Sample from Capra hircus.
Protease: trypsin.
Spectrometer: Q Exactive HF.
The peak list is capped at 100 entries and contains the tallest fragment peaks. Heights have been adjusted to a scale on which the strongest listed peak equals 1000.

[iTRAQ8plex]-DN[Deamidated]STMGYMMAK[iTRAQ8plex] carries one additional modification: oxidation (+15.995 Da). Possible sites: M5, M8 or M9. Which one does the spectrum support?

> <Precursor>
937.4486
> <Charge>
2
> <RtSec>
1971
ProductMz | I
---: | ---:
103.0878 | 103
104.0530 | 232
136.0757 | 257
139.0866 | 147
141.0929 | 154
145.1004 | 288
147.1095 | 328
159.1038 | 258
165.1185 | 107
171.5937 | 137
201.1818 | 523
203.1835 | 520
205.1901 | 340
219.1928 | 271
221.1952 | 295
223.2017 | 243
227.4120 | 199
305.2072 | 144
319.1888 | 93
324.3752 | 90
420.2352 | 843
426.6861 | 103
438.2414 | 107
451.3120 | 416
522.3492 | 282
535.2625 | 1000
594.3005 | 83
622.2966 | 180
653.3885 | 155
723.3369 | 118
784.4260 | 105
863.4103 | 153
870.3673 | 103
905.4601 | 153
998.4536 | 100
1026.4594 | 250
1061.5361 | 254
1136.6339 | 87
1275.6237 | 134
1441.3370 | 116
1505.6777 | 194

On the basis of y4 at 784.4260 and b5 at 870.3673, the site that fits is M5, not M8. Fits M5, not M9: y3 at 653.3885, y4 at 784.4260 and b5 at 870.3673. Modified at M5: [iTRAQ8plex]-DN[Deamidated]STM[Oxidation]GYMMAK[iTRAQ8plex].

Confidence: confident, 99%
Fragment matches:
- immonium M, 104.0530
- immonium Y, 136.0757
- cleaved tag, 305.2072
- b1, 420.2352
- y1, 451.3120
- y2, 522.3492
- b2, 535.2625
- a3, 594.3005
- b3, 622.2966
- y3, 653.3885
- b4, 723.3369
- y4, 784.4260
- b5, 870.3673
- b7-CH4SO, 1026.4594
- y9-CH4SO, 1275.6237